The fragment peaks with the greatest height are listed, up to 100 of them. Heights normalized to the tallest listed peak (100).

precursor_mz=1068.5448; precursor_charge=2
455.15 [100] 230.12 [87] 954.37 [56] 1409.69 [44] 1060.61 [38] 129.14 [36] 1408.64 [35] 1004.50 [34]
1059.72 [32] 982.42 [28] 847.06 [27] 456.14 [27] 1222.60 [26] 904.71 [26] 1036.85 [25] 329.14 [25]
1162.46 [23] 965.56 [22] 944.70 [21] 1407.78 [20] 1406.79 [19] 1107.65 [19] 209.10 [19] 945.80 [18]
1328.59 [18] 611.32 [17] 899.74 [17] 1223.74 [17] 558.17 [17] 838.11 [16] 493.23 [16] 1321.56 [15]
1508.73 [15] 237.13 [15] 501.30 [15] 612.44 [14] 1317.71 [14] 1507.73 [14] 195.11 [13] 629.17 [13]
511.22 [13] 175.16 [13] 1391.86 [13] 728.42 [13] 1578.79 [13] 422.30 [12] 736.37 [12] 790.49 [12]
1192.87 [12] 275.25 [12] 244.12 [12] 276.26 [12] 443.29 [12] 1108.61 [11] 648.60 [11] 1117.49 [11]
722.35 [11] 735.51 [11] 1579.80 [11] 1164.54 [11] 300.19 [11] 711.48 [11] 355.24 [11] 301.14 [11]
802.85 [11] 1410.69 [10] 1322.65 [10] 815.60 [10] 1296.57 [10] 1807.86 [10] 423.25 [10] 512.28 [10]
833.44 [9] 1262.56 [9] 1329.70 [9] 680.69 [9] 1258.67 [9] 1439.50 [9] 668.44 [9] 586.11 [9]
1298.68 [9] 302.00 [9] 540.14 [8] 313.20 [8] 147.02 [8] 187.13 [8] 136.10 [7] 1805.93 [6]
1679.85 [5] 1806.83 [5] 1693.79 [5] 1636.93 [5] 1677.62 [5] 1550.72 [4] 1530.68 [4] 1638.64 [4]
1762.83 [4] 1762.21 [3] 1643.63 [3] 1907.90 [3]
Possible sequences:
* TQVNN[Deamidated]AVSVDEKDIEAFKK (0.90)
* TQVN[Deamidated]NAVSVDEKDIEAFKK (0.05)
PTMs: deamidation on N5; Error: +0.2 ppm; Share of listed intensity explained: 38%; Bonds covered: 14 of 18; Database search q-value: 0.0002; Neutral mass: 2135.075 Da
What each peak is, taking the likeliest candidate:
| m/z | ion |
|---|---|
| 129.14 | y1-H2O |
| 147.02 | y1 |
| 230.12 | b2 |
| 275.25 | y2 |
| 329.14 | b3 |
| 422.30 | y3 |
| 443.29 | b4 |
| 493.23 | y4 |
| 540.14 | b5-H2O |
| 558.17 | b5 |
| 611.32 | b6-H2O |
| 629.17 | b6 |
| 728.42 | b7 |
| 735.51 | y6 |
| 833.44 | y7-NH3 |
| 904.71 | y16^2 |
| 954.37 | y17^2 |
| 1059.72 | precursor-H2O^2 |
| 1107.65 | y9 |
| 1108.61 | y9+i |
| 1222.60 | y10 |
| 1223.74 | y10+i |
| 1321.56 | y11 |
| 1322.65 | y11+i |
| 1408.64 | y12 |
| 1507.73 | y13 |
| 1508.73 | y13+i |
| 1578.79 | y14 |
| 1579.80 | y14+i |
| 1643.63 | b15 |
| 1693.79 | y15 |
| 1807.86 | y16 |

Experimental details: Proteins were subjected to digestion with trypsin. Instrument: Orbitrap Fusion, HCD. MS2 resolution: low (0.5 m/z tolerance).